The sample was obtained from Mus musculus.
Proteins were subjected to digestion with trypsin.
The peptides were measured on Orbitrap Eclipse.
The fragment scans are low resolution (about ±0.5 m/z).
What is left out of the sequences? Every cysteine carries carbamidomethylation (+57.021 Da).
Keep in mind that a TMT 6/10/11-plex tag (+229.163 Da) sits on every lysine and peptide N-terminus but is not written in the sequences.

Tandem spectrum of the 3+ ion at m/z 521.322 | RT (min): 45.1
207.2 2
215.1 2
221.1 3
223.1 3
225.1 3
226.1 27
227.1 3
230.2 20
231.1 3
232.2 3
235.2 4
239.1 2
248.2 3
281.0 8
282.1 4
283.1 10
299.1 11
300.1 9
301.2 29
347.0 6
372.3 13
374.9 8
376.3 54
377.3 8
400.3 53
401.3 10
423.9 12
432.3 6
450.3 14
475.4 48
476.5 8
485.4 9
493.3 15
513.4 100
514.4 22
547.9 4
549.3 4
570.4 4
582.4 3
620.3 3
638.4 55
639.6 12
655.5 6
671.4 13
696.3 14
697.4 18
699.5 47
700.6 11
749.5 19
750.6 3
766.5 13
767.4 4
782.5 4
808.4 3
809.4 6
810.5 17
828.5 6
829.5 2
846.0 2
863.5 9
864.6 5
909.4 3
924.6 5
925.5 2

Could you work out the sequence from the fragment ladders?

Since the precursor at m/z 521.322 has charge 3+, its neutral mass is 1560.944 Da.

Here is the y series, read from the C-terminus and starting from water plus a proton (19.018):
y1 376.3: +357.3 = K(+229.16)
y2 475.4: +99.1 = V
y3 638.4: +163.0 = Y
y4 766.5: +128.1 = Q
y5 863.5: +97.0 = P
Subtracting the last y ion from MH+: 698.5 = a gap, not read here

The b series is read from the N-terminus and starts from a proton (1.007):
b1 301.2: +300.2 = A with the terminal +229.16
b2 400.3: +99.1 = V
b3 513.4: +113.1 = L/I
b4 699.5: +186.1 = W
b6 924.6: +225.1 = a gap, perhaps P + Q
The last b ion falls 619.3 short of MH+ minus water, which corresponds to a gap, not read here

Calculated mass 1560.943 Da; matched peptide AVIWPQYVK. Telling L from I takes more than these masses.

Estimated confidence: very high
Identified fragments:
- b(1), 301.2
- a(2), 372.3
- y(1), 376.3
- y(1) 13C, 377.3
- b(2), 400.3
- b(2) 13C, 401.3
- y(5) 2+, 432.3
- y(2), 475.4
- y(2) 13C, 476.5
- a(3), 485.4
- b(3), 513.4
- b(3) 13C, 514.4
- y(3), 638.4
- y(3) 13C, 639.6
- b(4), 699.5
- b(4) 13C, 700.6
- y(4), 766.5
- y(4) 13C, 767.4
- y(5), 863.5
- y(5) 13C, 864.6
- b(6), 924.6
- b(6) 13C, 925.5